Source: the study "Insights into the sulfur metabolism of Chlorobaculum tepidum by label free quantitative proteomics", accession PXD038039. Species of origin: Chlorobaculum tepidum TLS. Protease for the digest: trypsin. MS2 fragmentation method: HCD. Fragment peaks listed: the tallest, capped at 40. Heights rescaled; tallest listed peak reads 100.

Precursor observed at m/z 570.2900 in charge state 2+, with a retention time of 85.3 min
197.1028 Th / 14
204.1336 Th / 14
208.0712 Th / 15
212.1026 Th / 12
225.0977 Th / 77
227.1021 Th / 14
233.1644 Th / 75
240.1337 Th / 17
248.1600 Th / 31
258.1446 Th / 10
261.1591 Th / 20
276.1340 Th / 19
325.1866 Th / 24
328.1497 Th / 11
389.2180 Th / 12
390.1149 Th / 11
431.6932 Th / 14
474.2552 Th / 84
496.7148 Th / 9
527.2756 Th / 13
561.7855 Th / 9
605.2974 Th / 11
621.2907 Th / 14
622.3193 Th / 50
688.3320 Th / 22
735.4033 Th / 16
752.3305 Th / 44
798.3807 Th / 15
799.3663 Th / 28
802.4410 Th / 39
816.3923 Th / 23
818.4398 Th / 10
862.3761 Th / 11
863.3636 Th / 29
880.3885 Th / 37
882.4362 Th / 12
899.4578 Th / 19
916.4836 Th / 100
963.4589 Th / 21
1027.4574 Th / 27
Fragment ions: 204.1336 -> y2; 240.1337 -> b3-H2O; 258.1446 -> b3; 605.2974 -> y6-NH3; 622.3193 -> y6; 735.4033 -> y7; 818.4398 -> y8-CH4SO; 882.4362 -> y8
Candidate: GTVM[Oxidation]LPYGTGK (prob. 90%)
Modifications: oxidation on M4 | Elemental formula: C50H82N12O16S | Calculated monoisotopic mass: 1138.5692 Da | Precursor mass error: -3.3 ppm
Likely also present: IFQMM[Oxidation]PETK/2 at m/z 570.78, with 248.1600 -> y2; 261.1591 -> b2; 389.2180 -> b3; 474.2552 -> y4; 621.2907 -> y5; 752.3305 -> y6; 880.3885 -> y7; 1027.4574 -> y8